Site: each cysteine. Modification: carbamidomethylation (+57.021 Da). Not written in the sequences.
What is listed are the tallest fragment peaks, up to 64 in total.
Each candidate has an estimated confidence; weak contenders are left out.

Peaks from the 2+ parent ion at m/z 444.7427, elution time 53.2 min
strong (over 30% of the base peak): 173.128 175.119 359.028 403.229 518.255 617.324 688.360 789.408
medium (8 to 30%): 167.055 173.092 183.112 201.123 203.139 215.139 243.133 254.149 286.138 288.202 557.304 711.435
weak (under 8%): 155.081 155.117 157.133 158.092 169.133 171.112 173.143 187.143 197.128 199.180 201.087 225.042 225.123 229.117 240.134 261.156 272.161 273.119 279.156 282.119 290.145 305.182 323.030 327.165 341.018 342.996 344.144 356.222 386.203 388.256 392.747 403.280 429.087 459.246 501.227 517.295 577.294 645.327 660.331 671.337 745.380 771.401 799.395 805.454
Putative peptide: VTAVDLDR [0.99]
Formula: C37H65N11O14
Theoretical neutral mass: 887.4712 Da
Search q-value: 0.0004
From protein: Mce/MlaD domain-containing protein (PA4454, Q9HVW3)
Residues: 68-75
Protein's organism: Pseudomonas aeruginosa
Residues whose order the peaks leave open: none
Fragment annotation: 688.360 (y6), 789.408 (y7), 175.119 (y1), 403.229 (y3), 173.128 (a2), 617.324 (y5), 518.255 (y4), 183.112 (b2-H2O), 201.123 (b2), 254.149 (b3-H2O), 173.092 (internal TA), 286.138 (internal AVD), 273.119 (y2-NH3), 158.092 (y1-NH3), 386.203 (y3-NH3), 229.117 (internal DL), 155.081 (internal TA-H2O), 171.112 (internal AV), 501.227 (y4-NH3), 272.161 (b3), 771.401 (y7-H2O), 671.337 (y6-NH3), 290.145 (y2), 344.144 (internal DLD)

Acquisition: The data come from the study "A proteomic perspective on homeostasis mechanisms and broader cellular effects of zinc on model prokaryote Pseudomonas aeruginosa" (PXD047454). Sampled organism(s): Pseudomonas aeruginosa PAO1. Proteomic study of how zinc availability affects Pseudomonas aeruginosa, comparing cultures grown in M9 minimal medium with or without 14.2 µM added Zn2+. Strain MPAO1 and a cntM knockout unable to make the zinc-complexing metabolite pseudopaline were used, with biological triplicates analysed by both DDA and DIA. Conditions of this sample: material: cells; medium: M9 minimal medium; time: 16 h (mid-log phase). Proteins were proteolysed with trypsin. Acquired on Q Exactive.